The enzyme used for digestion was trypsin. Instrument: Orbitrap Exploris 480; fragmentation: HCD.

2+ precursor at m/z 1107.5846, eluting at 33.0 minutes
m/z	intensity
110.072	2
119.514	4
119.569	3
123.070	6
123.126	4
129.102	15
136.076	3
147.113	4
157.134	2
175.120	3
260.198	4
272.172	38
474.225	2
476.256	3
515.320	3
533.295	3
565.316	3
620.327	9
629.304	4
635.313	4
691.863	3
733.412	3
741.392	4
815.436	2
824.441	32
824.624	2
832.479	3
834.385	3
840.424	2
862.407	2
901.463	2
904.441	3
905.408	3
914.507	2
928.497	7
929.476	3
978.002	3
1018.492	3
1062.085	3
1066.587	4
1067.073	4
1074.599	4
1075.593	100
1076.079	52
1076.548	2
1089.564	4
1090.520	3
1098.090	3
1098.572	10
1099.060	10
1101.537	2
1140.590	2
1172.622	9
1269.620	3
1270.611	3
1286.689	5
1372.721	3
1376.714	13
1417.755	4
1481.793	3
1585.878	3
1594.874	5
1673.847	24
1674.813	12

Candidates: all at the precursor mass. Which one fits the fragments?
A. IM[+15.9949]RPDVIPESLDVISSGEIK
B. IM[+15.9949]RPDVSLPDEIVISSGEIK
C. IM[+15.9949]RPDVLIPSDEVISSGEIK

Answer: B

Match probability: 90%
Interpreted peaks:
1075.593 precursor-CH4SO++
129.102 y1-H2O
1172.622 y11-NH3
620.327 y6
928.497 b8
1286.689 y12
1594.874 b14
1074.599 y10
260.198 y2
635.313 b11++
629.304 b5
741.392 b13++
147.113 y1
691.863 b12++
978.002 b18++
1585.878 y15
533.295 y5
565.316 b5-CH4SO
733.412 y7
1269.620 b11
832.479 y8
1140.590 b10